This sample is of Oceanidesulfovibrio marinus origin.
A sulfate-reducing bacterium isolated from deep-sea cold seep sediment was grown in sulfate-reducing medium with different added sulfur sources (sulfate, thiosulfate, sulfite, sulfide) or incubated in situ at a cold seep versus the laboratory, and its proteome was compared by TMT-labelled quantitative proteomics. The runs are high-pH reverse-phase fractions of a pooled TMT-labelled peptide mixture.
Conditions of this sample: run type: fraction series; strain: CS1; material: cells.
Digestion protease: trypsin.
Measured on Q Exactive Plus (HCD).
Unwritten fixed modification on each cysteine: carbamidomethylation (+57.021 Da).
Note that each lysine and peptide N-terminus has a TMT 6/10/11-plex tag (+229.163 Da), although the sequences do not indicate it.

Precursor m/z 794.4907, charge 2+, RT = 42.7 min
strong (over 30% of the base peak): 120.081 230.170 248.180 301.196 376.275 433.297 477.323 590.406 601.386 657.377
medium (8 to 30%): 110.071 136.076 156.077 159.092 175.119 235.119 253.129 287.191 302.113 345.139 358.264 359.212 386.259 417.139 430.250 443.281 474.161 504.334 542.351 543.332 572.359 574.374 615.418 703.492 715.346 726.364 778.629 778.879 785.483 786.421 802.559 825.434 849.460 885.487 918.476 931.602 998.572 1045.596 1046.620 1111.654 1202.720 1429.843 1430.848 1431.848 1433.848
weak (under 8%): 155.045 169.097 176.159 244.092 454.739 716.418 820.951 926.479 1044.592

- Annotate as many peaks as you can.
  - y_1, 376.28
- y_2, 477.32
- y_3, 590.41
- y_4, 703.49
- y_5, 802.56
- y_6, 931.60
- y_7, 1046.62
- y_9, 1202.72
- b_1, 287.19
- b_2, 386.26
- b_3, 443.28
- b_4, 542.35
- b_5, 657.38
- b_6, 786.42
- b_7, 885.49
- b_8, 998.57
- b_9, 1111.65
- a_2, 358.26
- precursor-H2O(2+), 785.48
- whole tag, 230.17

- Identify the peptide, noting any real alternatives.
  GVGVDEVILTK (0.99)

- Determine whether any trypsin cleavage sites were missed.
  Missed sites: 0.

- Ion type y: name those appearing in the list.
  y1, y2, y3, y4, y5, y6, y7 and y9.

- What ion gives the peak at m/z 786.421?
  m/z 786.421 is identified as b_6, representing the first 6 residues (GVGVDE), charge 1+.

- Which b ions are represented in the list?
  b1, b2, b3, b4, b5, b6, b7, b8 and b9.